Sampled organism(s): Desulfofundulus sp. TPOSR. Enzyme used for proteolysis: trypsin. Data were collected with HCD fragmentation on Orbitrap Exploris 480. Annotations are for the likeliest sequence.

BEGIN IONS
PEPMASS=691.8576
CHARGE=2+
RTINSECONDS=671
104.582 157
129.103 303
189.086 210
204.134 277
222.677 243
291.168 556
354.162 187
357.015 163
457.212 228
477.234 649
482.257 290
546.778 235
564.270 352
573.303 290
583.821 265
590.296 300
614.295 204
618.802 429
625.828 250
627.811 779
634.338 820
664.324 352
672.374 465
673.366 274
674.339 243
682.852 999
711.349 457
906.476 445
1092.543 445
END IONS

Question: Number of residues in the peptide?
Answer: It contains 13 residues.

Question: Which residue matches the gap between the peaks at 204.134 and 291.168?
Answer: The residue mass of serine (S) is 87.032, which matches the gap of 87.034.

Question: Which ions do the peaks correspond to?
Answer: y2 at 204.134, y3 at 291.168, y5 at 477.234, y6 at 614.295, y7 at 711.349, y11++ at 583.821, y12++ at 634.338, b5 at 573.303, b6 at 672.374, b8 at 906.476, b9++ at 482.257, b10 at 1092.543, b10++ at 546.778, b11++ at 590.296, b12++ at 618.802, y1-H2O at 129.103, y12-NH3++ at 625.828, a2 at 189.086, precursor-H2O++ at 682.852

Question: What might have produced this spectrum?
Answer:
* DTSLRVPHGESGK (prob. 99%)

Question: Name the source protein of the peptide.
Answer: DNA-directed RNA polymerase subunit beta (rpoB, A0A1M6LZP6, Desulfofundulus thermosubterraneus), residues 802 to 814.

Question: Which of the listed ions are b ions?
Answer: b5, b6, b8, b9, b10, b11 and b12.

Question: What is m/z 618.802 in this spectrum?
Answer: m/z 618.802 is identified as b12++, representing the first 12 residues (DTSLRVPHGESG), charge 2+.